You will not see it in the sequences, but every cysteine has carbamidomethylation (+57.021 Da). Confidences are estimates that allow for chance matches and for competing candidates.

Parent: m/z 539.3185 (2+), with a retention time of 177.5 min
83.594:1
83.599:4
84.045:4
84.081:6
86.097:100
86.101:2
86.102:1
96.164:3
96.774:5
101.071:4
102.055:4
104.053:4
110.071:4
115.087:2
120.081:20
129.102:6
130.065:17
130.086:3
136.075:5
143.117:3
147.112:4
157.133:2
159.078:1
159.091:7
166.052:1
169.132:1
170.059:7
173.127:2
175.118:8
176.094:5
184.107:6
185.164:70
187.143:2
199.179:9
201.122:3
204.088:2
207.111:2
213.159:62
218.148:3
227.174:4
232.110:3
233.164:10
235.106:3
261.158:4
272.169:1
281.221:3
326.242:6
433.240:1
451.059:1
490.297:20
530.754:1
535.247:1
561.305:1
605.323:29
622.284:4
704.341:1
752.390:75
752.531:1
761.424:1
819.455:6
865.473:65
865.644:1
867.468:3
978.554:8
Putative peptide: VLIFDTTLR
Estimated confidence: high, 99%
PTMs: none
Precursor error: -0.5 ppm
Bonds covered: 6 of 8
Labelled peaks: 86.097: imm(L/I); 120.081: imm(F); 175.118: y1; 185.164: a2; 199.179: LI-28 internal; 213.159: b2; 227.174: LI internal; 233.164: IF-28 internal; 261.158: IF internal; 326.242: b3; 433.240: y7^2+; 490.297: y4; 605.323: y5; 752.390: y6; 865.473: y7; 978.554: y8

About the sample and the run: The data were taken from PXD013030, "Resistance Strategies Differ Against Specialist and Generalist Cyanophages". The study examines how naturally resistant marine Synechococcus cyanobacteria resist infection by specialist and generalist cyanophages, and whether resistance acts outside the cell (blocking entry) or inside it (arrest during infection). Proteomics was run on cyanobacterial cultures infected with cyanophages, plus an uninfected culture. Sample conditions: organism: Synechococcus; treatment: cyanophage infection. Digestion was done with trypsin. Measured on Q Exactive (HCD).